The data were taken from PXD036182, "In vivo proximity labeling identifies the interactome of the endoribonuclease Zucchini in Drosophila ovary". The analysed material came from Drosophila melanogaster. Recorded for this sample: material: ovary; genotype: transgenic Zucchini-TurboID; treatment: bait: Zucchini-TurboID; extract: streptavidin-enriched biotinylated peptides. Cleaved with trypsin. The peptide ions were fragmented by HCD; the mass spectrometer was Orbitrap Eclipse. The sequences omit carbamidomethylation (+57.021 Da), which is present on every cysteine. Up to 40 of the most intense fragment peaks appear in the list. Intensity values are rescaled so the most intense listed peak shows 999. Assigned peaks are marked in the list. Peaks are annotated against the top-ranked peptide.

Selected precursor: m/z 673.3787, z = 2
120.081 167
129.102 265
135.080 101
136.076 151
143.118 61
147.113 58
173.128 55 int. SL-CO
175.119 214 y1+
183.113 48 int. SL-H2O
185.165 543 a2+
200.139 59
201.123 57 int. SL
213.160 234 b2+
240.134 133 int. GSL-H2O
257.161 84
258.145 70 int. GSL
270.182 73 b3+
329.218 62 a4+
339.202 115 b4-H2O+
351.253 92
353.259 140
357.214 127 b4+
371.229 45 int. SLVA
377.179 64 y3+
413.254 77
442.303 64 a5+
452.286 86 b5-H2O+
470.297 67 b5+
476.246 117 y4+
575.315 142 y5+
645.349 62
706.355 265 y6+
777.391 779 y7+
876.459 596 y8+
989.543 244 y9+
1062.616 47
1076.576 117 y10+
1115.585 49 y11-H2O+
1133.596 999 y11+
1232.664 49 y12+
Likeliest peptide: LVGSLVAMVVSDR [0.99]
Modifications: none
Elemental formula: C58H104N16O18S
Calculated monoisotopic mass: 1344.7435 Da
Explained intensity: 80%
Bond coverage: 11 of 12
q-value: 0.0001
Order not fixed by the main ion series: S11-D12